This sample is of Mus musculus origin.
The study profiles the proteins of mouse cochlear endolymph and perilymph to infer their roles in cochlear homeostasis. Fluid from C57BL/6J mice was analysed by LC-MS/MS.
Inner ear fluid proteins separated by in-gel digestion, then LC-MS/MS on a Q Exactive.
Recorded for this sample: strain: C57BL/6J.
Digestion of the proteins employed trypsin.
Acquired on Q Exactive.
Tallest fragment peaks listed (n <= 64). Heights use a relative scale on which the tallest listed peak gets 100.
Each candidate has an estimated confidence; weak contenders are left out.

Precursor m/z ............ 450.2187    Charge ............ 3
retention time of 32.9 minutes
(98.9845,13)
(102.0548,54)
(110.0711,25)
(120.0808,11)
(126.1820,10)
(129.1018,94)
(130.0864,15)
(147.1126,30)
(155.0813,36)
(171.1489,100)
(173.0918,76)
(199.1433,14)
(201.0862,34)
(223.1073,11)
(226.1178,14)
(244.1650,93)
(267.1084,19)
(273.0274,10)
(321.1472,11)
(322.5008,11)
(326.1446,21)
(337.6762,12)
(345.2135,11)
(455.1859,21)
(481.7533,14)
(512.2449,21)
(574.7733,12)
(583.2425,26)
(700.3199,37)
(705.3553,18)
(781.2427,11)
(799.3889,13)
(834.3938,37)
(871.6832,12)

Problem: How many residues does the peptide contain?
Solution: It contains 12 residues.

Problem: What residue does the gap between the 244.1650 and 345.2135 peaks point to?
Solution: The interval measures 101.0485 and matches threonine (T), residue mass 101.0477.

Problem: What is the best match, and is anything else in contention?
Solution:
  AEADKESC[+57.0215]LTPK, secure, 99%

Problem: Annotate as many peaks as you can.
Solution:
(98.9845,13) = none
(102.0548,54) = immonium E
(110.0711,25) = none
(120.0808,11) = none
(126.1820,10) = none
(129.1018,94) = y1-H2O
(130.0864,15) = y1-NH3
(147.1126,30) = y1
(155.0813,36) = none
(171.1489,100) = none
(173.0918,76) = a2
(199.1433,14) = none
(201.0862,34) = b2
(223.1073,11) = none
(226.1178,14) = none
(244.1650,93) = y2
(267.1084,19) = none
(273.0274,10) = none
(321.1472,11) = none
(322.5008,11) = none
(326.1446,21) = none
(337.6762,12) = none
(345.2135,11) = y3
(455.1859,21) = none
(481.7533,14) = y8++
(512.2449,21) = none
(574.7733,12) = y10++
(583.2425,26) = none
(700.3199,37) = none
(705.3553,18) = y6
(781.2427,11) = none
(799.3889,13) = none
(834.3938,37) = y7
(871.6832,12) = none

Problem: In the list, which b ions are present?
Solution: b2.

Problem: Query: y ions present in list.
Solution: y1, y2, y3, y6, y7, y8 and y10.